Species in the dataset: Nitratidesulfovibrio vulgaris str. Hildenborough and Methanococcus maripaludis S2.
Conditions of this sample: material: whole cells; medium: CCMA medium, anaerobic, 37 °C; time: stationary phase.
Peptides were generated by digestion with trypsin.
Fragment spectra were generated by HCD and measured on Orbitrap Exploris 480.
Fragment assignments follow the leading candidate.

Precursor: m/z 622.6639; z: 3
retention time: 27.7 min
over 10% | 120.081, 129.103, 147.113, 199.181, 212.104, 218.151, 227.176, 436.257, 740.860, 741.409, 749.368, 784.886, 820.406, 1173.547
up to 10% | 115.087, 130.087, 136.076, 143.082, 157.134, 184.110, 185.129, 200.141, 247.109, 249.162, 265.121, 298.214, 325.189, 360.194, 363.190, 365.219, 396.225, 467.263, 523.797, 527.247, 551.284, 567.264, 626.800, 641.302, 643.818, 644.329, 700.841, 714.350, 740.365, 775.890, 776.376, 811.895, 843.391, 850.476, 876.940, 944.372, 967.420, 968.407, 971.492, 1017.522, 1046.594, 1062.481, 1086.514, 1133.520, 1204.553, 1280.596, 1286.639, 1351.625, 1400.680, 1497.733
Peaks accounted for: 749.368 is y13(2+), 199.181 is a2, 820.406 is y15(2+), 227.176 is b2, 784.886 is y14(2+), 1173.547 is y10, 212.104 is int PN, 218.151 is y2, 129.103 is y1-18, 436.257 is y4, 147.113 is y1, 120.081 is imm F, 740.860 is y13-17(2+), 298.214 is b3, 876.940 is y16(2+), 325.189 is int PNL, 971.492 is y8, 700.841 is y12(2+), 1286.639 is y11, 1086.514 is y9, 843.391 is y7, 714.350 is y6, 136.076 is imm Y, 365.219 is y3, 527.247 is int PNLSD, 1497.733 is y13, 740.365 is y13-18(2+), 130.087 is y1-17, 185.129 is int IA, 1400.680 is y12, 643.818 is y11(2+), 115.087 is int AA-28, 551.284 is y5, 157.134 is int IA-28, 396.225 is int APNL, 811.895 is y15-17(2+), 200.141 is y2-18, 776.376 is y14-17(2+), 184.110 is int PN-28, 143.082 is int AA
Assignment: IIAAPNLSDKEYDAFAK - 0.99
Modified residues: none | Molecular formula: C85H132N20O27 | Calculated monoisotopic mass: 1864.9571 Da | Error: +6.8 ppm | From protein: LUD domain-containing protein (DVU_3032, Q726S4) | Location: 71-87 | Species: Nitratidesulfovibrio vulgaris